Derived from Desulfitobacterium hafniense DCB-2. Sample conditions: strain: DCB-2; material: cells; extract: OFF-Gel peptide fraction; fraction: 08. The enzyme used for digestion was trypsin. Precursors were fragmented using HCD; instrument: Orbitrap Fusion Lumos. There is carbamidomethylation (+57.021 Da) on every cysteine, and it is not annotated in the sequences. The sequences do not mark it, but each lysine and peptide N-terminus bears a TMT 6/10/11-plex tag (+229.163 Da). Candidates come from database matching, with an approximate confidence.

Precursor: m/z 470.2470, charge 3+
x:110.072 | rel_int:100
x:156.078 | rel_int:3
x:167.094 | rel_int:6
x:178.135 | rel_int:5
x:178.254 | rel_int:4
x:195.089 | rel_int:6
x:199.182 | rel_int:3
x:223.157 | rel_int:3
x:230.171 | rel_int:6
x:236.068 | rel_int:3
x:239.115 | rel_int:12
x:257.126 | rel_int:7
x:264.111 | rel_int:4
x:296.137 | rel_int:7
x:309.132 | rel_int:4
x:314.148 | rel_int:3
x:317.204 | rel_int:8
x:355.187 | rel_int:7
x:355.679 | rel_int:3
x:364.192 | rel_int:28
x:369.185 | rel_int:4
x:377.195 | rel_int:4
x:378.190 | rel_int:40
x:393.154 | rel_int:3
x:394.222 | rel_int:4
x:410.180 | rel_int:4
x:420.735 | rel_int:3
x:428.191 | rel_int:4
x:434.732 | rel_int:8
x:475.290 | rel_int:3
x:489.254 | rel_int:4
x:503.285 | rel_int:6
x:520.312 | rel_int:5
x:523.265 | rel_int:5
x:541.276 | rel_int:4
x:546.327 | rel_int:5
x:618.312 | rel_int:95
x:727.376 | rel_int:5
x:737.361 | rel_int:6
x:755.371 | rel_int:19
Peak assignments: imm H (110.07), internal GH-CO (167.09), internal GH (195.09), tag ion (230.17), y2-H2O+ (239.12), y2+ (257.13), y3-H2O+ (296.14), internal NGH (309.13), y3+ (314.15), b1+ (317.20), b4-H2O++ (369.19), b4++ (378.19), y4-H2O+ (410.18), y4+ (428.19), b5++ (434.73), a2+ (475.29), b2+ (503.29), y5-H2O+ (523.27), y5+ (541.28), b3+ (618.31), a4+ (727.38), b4-H2O+ (737.36), b4+ (755.37)
Putative IDs:
1. SWDHLINGHT, 0.99
Chemical formula: C60[13C]4H94N17[15N]O18
Calculated monoisotopic mass: 1407.7098 Da
Bond coverage: 8 of 9
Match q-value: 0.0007
Protein: AAA ATPase (Dhaf_2031, B8FRF3)
Protein positions: 1141-1150
Protein's organism: Desulfitobacterium hafniense